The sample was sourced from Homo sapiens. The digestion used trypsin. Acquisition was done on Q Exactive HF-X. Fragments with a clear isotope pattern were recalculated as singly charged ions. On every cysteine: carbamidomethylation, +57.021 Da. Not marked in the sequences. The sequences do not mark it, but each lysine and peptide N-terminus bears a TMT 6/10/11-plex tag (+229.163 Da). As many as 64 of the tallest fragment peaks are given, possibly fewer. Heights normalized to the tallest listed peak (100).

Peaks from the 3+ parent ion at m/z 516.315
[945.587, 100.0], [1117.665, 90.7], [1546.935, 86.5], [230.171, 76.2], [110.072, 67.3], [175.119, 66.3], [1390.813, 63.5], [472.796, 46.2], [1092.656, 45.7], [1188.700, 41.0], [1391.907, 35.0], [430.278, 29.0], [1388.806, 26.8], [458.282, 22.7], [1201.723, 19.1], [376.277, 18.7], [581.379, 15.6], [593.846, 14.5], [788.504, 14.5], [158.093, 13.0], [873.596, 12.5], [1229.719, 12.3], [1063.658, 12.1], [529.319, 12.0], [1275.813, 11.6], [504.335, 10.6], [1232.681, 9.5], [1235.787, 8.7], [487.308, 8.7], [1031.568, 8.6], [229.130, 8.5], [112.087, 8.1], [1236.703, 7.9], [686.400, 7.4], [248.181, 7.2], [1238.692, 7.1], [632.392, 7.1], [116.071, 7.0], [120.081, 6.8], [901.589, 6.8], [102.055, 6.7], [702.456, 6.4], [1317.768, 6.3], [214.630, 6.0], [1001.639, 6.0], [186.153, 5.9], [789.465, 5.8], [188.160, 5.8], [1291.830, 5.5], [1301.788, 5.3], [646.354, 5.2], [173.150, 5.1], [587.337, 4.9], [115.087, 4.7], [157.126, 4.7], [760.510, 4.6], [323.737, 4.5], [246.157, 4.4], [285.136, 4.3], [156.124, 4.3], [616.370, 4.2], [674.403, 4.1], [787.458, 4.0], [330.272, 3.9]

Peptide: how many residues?
Residues: 10.

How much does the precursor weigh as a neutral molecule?
1545.923 Da [(m/z − 1.00728) × 3].

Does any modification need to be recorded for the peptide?
None to report.

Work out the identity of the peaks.
112.087 [Imm-R-NH3], 158.093 [y1-NH3], 175.119 [y1], 229.130 [y2-NH3], 230.171 [tag ion], 246.157 [y2], 430.278 [y4], 646.354 [y6], 760.510 [a3], 788.504 [b3], 873.596 [a4], 901.589 [b4], 1117.665 [b6], 1188.700 [b7], 1301.788 [b8], 1546.935 [parent]

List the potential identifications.
SKNLTDAIAR [confident]

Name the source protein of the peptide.
Enhancer of mRNA-decapping protein 4 (EDC4, Q6P2E9), residues 1091 to 1100.